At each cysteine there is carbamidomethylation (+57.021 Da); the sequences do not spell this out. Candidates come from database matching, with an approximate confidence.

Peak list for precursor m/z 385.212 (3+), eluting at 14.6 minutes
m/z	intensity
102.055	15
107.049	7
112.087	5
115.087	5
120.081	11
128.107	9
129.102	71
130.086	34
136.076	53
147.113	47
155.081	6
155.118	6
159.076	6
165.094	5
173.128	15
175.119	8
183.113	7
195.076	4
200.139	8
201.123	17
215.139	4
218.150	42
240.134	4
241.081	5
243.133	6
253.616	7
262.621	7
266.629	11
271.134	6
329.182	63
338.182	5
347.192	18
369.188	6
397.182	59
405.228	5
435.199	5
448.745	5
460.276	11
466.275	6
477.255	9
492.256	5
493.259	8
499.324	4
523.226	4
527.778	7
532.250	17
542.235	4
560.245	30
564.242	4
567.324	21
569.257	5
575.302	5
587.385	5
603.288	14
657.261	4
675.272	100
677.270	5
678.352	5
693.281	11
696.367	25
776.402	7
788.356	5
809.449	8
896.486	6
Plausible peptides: {"VTGSLETKYR": "high, 99%"}
Mods: none
Calculated monoisotopic mass: 1152.6139 Da
Share of listed intensity explained: 24%
Order not shown by the fragments: none
Ion assignments:
Imm-E 102.055
Imm-R-NH3 112.087
Imm-Y 136.076
a2 173.128
y1 175.119
b2-H2O 183.113
b2 201.123
b3-H2O 240.134
y2 338.182
y6^2 405.228
y7^2 448.745
y3 466.275
y8^2 477.255
y9^2 527.778
y4 567.324
y5-H2O 678.352
y5 696.367
y6 809.449
y7 896.486

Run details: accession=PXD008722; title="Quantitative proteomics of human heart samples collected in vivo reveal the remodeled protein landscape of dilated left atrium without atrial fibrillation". Sample: Homo sapiens. Recorded for this sample: material: right atrium biopsy; clinical group: mitral valve regurgitation; fraction: 5. Digestion protease: trypsin. The mass spectrometer used was Q Exactive, with HCD as the fragmentation method.